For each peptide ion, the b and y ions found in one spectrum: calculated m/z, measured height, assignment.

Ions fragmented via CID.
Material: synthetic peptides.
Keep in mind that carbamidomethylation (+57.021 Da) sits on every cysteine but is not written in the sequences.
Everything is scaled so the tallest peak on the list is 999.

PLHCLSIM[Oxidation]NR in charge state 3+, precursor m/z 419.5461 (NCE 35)
[
145.085/1 "y2++"
174.605/11 "b3++"
175.119/31 "y1+"
211.144/30 "b2+"
218.602/39 "y3++"
254.620/193 "b4++"
275.144/193 "y4++"
289.162/232 "y2+"
311.163/547 "b5++"
318.660/176 "y5++"
348.203/188 "b3+"
354.679/570 "b6++"
375.202/69 "y6++"
411.221/109 "b7++"
436.197/979 "y3+"
455.218/284 "y7++"
484.738/152 "b8++"
508.234/257 "b4+"
523.747/66 "y8++"
541.760/14 "b9++"
549.281/662 "y4+"
580.289/153 "y9++"
621.318/132 "b5+"
636.313/999 "y5+"
708.350/242 "b6+"
749.397/42 "y6+"
821.434/25 "b7+"
909.428/9 "y7+"
]

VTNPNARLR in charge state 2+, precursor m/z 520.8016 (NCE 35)
[
175.119/267 "y1+"
201.123/121 "b2+"
258.174/16 "y4++"
288.203/180 "y2+"
315.166/105 "b3+"
315.196/105 "y5++"
363.722/999 "y6++"
377.204/125 "b7++"
412.219/491 "b4+"
420.744/787 "y7++"
444.304/48 "y3+"
471.267/658 "y8++"
515.341/97 "y4+"
526.262/10 "b5+"
597.299/32 "b6+"
629.384/55 "y5+"
726.437/398 "y6+"
753.400/212 "b7+"
840.480/118 "y7+"
866.484/362 "b8+"
941.528/13 "y8+"
]

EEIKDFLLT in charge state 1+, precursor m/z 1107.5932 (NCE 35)
[
346.234/3 "y3+"
372.177/24 "b3+"
500.271/21 "b4+"
615.298/111 "b5+"
736.424/74 "y6+"
762.367/150 "b6+"
849.508/144 "y7+"
875.451/343 "b7+"
978.551/13 "y8+"
988.535/999 "b8+"
]

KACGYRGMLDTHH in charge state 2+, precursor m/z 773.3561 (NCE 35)
[
293.136/18 "y2+"
360.170/8 "b3+"
368.682/21 "b6++"
377.171/25 "y6++"
394.183/205 "y3+"
509.210/82 "y4+"
519.255/87 "b9++"
565.264/48 "y9++"
576.768/94 "b10++"
593.775/34 "y10++"
622.294/170 "y5+"
627.292/63 "b11++"
673.790/212 "y11++"
695.821/999 "b12++"
709.309/669 "y12++"
736.356/230 "b6+"
753.335/15 "y6+"
793.377/15 "b7+"
810.356/45 "y7+"
924.418/10 "b8+"
966.457/70 "y8+"
1037.502/115 "b9+"
1129.521/21 "y9+"
1152.529/829 "b10+"
1186.542/39 "y10+"
1253.577/129 "b11+"
1346.573/27 "y11+"
1390.635/633 "b12+"
1417.610/13 "y12+"
]